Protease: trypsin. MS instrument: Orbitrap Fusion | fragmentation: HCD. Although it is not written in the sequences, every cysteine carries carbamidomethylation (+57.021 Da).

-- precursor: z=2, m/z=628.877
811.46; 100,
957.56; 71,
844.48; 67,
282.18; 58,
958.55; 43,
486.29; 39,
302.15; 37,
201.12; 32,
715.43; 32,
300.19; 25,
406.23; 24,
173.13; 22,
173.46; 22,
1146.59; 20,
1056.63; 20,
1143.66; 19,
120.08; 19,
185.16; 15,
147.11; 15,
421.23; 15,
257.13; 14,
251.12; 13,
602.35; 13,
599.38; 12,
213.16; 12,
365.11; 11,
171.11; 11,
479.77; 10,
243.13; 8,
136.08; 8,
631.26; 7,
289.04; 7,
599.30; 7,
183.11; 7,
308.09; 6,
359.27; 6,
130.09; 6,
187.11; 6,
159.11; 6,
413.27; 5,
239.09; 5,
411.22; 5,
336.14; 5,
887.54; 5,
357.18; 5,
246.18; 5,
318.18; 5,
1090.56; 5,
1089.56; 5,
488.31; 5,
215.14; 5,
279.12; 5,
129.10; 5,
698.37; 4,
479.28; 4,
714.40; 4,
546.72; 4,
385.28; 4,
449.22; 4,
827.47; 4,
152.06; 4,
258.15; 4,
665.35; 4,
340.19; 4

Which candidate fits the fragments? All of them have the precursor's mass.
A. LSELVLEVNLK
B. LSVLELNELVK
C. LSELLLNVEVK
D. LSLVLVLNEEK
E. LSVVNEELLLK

LSVLELNELVK (B).

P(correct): 0.99
Annotation: 957.56 = y8, 844.48 = y7, 282.18 = b3-H2O, 201.12 = b2, 715.43 = y6, 300.19 = b3, 173.13 = a2, 1056.63 = y9, 1143.66 = y10, 185.16 = int(VL-CO), 147.11 = y1, 602.35 = y5, 213.16 = int(VL), 243.13 = int(LE), 183.11 = b2-H2O, 359.27 = y3, 130.09 = y1-NH3, 187.11 = int(SV), 159.11 = int(SV-CO), 357.18 = int(ELN), 246.18 = y2, 488.31 = y4, 215.14 = int(LE-CO), 129.10 = y1-H2O, 479.28 = y8^2